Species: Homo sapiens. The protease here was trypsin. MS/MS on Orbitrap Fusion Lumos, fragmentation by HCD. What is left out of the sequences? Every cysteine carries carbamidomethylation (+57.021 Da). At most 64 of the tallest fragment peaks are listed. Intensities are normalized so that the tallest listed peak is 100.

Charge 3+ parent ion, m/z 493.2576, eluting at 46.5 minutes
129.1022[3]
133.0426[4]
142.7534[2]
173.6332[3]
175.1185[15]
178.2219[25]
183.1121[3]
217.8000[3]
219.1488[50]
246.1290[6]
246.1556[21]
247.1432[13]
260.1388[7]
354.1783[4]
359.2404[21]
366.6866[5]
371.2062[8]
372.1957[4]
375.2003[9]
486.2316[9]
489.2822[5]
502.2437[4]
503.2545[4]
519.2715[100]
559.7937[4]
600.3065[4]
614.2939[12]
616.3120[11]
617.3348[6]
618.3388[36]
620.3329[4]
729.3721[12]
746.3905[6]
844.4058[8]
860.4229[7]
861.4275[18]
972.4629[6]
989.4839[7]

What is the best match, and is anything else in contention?
FVK(+114.04)QDQVCIAR [99%]

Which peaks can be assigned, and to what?
133.0426 -> imm. C(cam) | 175.1185 -> y1 | 219.1488 -> a2 | 246.1556 -> y2 | 247.1432 -> b2 | 260.1388 -> y4++ | 359.2404 -> y3 | 366.6866 -> b5++ | 371.2062 -> int K(+114.04)Q | 486.2316 -> int K(+114.04)QD | 489.2822 -> b3 | 502.2437 -> y4-NH3 | 519.2715 -> y4 | 600.3065 -> b4-NH3 | 616.3120 -> y9++ | 617.3348 -> b4 | 618.3388 -> y5 | 729.3721 -> y6-NH3 | 746.3905 -> y6 | 844.4058 -> y7-NH3 | 860.4229 -> b6 | 861.4275 -> y7 | 972.4629 -> y8-NH3 | 989.4839 -> y8

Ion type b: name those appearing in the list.
b2, b3, b4, b5 and b6.

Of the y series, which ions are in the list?
y1, y2, y3, y4, y5, y6, y7, y8 and y9.

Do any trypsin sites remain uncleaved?
Zero missed sites.